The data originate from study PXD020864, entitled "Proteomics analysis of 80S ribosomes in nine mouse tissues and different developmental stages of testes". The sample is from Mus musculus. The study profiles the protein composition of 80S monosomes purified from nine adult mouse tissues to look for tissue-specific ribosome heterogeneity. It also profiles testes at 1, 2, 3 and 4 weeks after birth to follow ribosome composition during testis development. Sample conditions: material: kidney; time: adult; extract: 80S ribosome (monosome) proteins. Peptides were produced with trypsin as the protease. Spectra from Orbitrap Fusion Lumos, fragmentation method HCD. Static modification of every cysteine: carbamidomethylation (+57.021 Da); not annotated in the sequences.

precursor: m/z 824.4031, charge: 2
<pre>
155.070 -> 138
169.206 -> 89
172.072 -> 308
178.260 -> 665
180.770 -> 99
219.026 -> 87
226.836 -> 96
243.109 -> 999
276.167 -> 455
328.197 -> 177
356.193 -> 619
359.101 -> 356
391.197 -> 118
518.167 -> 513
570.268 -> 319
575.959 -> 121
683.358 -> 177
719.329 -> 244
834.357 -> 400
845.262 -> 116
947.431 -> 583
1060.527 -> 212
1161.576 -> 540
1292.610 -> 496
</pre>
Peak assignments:
y2+: 276.17
y3+: 391.20
y6+: 719.33
y7+: 834.36
y9+: 1060.53
y10+: 1161.58
y11+: 1292.61
b1+: 172.07
b2+: 243.11
b3+: 356.19
b5-H2O+: 570.27
b6-H2O+: 683.36
a3+: 328.20
What it could be: {"[+43.0058]-QAIMTILDQEADTR": 0.90}
Modifications: carbamylation on the N-terminus | Molecular formula: C67H114N20O26S | Monoisotopic mass: 1646.7934 Da | Mass error: -1.1 ppm | Matched intensity: 64% | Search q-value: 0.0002 | Taxon: Mus musculus | Measured neutral mass: 1646.792 Da | Order taken from the database: Q9-A11, T13-R14